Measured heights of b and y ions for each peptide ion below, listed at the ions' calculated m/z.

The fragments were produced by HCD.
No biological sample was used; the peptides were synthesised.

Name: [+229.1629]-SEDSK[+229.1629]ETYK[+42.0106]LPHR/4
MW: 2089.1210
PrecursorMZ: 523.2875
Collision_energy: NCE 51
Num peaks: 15
175.119 999 y1
205.119 70 y3^2+
312.178 230 y2
317.202 140 b1
409.231 759 y3
446.245 150 b2
503.284 250 b5^2+
522.315 150 y4
561.272 490 b3
567.806 250 b6^2+
618.330 70 b7^2+
648.304 50 b4
692.420 70 y5
699.861 50 b8^2+
855.484 60 y6

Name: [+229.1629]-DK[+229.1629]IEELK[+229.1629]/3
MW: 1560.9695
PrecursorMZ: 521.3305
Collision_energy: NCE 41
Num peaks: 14
345.197 539 b1
351.731 350 b2^2+
376.276 999 y1
408.273 210 b3^2+
472.794 470 b4^2+
489.360 460 y2
537.316 659 b5^2+
593.858 210 b6^2+
609.397 649 y6^2+
618.402 410 y3
747.445 380 y4
860.529 190 y5
944.582 50 b4
1073.624 110 b5

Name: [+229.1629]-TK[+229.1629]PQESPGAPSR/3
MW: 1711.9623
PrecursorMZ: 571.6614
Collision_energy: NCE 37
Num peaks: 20
175.119 599 y1
331.218 160 b1
344.742 509 b2^2+
359.204 180 y3
430.241 60 y4
457.297 190 b4^2+
487.262 120 y5
513.254 100 y10^2+
521.818 619 b5^2+
565.335 699 b6^2+
584.315 719 y6
642.372 759 b8^2+
671.347 609 y7
677.890 729 b9^2+
688.476 80 b2
691.883 210 y11^2+
800.390 240 y8
928.448 100 y9
1025.501 999 y10
1129.662 100 b6